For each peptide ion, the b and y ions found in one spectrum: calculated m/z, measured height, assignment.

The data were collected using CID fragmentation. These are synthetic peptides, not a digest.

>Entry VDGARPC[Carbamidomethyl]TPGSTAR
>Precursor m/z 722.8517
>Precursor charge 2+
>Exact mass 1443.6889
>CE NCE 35
ProductMz,Rel. Int.,Ion
215.103,0.01,b2
246.156,0.01,y2
272.124,0.01,b3
343.161,0.01,b4
347.204,0.01,y3
378.677,0.01,b7++
425.198,0.01,y8++
429.200,0.01,b8++
434.236,0.01,y4
473.724,0.01,y9++
491.257,0.01,y5
499.262,0.02,b5
506.237,0.01,b10++
551.775,0.01,y10++
587.293,0.01,y11++
588.310,0.03,y6
596.315,0.01,b6
600.277,0.01,b12++
615.804,1.00,y12++
635.796,0.01,b13++
673.318,0.01,y13++
689.358,0.02,y7
756.346,0.01,b7
849.388,0.01,y8
857.393,0.02,b8
946.441,0.10,y9
954.446,0.01,b9
1011.468,0.01,b10
1098.500,0.01,b11
1102.542,0.01,y10
1199.547,0.01,b12
1270.584,0.01,b13
$$$$

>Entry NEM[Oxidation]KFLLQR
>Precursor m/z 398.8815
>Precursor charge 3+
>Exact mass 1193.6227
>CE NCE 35
ProductMz,Rel. Int.,Ion
152.092,0.01,y2++
175.119,0.08,y1
208.634,0.14,y3++
244.093,0.15,b2
260.115,0.01,b4++
265.176,0.06,y4++
303.178,0.49,y2
333.649,0.05,b5++
390.191,0.53,b6++
391.128,0.08,b3
416.262,0.98,y3
446.733,0.14,b7++
476.276,1.00,y7++
510.763,0.03,b8++
519.223,0.09,b4
529.346,0.25,y4
540.797,0.23,y8++
666.292,0.12,b5
676.414,0.09,y5
779.376,0.06,b6
892.460,0.01,b7
$$$$

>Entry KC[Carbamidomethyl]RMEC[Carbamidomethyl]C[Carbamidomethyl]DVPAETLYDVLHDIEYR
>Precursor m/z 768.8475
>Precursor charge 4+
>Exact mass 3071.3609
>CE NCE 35
ProductMz,Rel. Int.,Ion
223.121,0.01,b3++
234.116,0.01,y3++
278.136,0.01,y6+++
289.121,0.01,b6+++
289.133,0.01,b2
338.182,0.16,y2
342.464,0.01,b7+++
348.172,0.01,y5++
348.854,0.01,y8+++
353.162,0.01,b5++
387.196,0.01,y9+++
416.701,0.06,y6++
433.177,0.01,b6++
441.551,0.01,y10+++
445.234,0.02,b3
446.180,0.01,b10+++
467.225,0.04,y3
473.243,0.04,y7++
479.245,0.01,y11+++
513.193,0.04,b7++
522.777,0.07,y8++
546.556,0.03,b13+++
570.706,0.32,b8++
576.274,0.02,b4
579.621,0.02,y14+++
580.291,0.12,y9++
580.309,0.12,y4
584.251,0.02,b14+++
611.972,0.30,y15+++
620.240,0.49,b9++
638.605,0.03,b15+++
644.995,0.04,y16+++
661.822,0.10,y10++
668.767,0.04,b10++
683.337,0.05,y17+++
695.336,0.19,y5
704.285,0.07,b11++
705.317,0.08,b5
709.970,0.04,b17+++
718.364,0.06,y11++
747.665,0.19,b18+++
768.807,0.01,b12++
768.888,0.01,y12++
793.351,0.03,b19+++
819.331,0.06,b13++
831.694,0.05,b20+++
832.395,0.36,y6
833.410,0.20,y13++
865.348,0.03,b6
868.928,0.13,y14++
869.388,0.13,b21+++
875.873,0.11,b14++
876.719,0.10,y21+++
912.403,0.01,b22+++
917.455,1.00,y15++
928.752,0.03,y22+++
945.479,0.15,y7
957.404,0.06,b15++
966.989,0.19,y16++
982.096,0.29,y23+++
1014.918,0.23,b16++
1024.502,0.04,y17++
1025.378,0.06,b7
1044.547,0.07,y8
1064.452,0.12,b17++
1104.518,0.02,y18++
1120.994,0.07,b18++
1140.405,0.05,b8
1159.574,0.07,y9
1184.533,0.01,y19++
1189.523,0.01,b19++
1239.474,0.13,b9
1303.579,0.01,b21++
1314.574,0.01,y21++
1322.638,0.06,y10
1336.526,0.01,b10
1407.564,0.01,b11
1435.722,0.01,y11
1449.632,0.01,b23++
1472.640,0.01,y23++
1536.606,0.01,b12
1536.769,0.01,y12
1665.812,0.01,y13
1736.849,0.01,y14
1750.738,0.01,b14
1833.902,0.01,y15
$$$$

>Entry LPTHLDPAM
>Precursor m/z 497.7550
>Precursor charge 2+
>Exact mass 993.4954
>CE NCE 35
ProductMz,Rel. Int.,Ion
150.058,0.21,y1
211.144,0.01,b2
221.095,0.05,y2
225.129,0.01,b4++
312.192,0.01,b3
318.148,0.50,y3
339.184,0.01,b6++
342.163,0.01,y6++
387.711,0.07,b7++
423.229,0.79,b8++
433.175,0.17,y4
441.213,0.10,y8++
449.251,0.05,b4
546.259,0.02,y5
562.335,0.15,b5
677.362,0.70,b6
683.318,0.01,y6
774.414,0.06,b7
784.366,0.03,y7
845.452,1.00,b8
881.419,0.03,y8
$$$$

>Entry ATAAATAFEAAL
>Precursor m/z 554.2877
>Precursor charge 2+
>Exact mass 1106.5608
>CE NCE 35
ProductMz,Rel. Int.,Ion
173.092,0.01,b2
203.139,0.10,y2
244.129,0.04,b3
274.176,0.12,y3
315.166,0.06,b4
386.203,0.49,b5
403.219,0.31,y4
487.251,0.53,b6
558.288,0.01,b7
621.324,0.71,y6
705.357,0.34,b8
722.372,1.00,y7
793.409,0.10,y8
834.399,0.21,b9
864.446,0.06,y9
905.436,0.33,b10
935.483,0.02,y10
976.473,0.74,b11
$$$$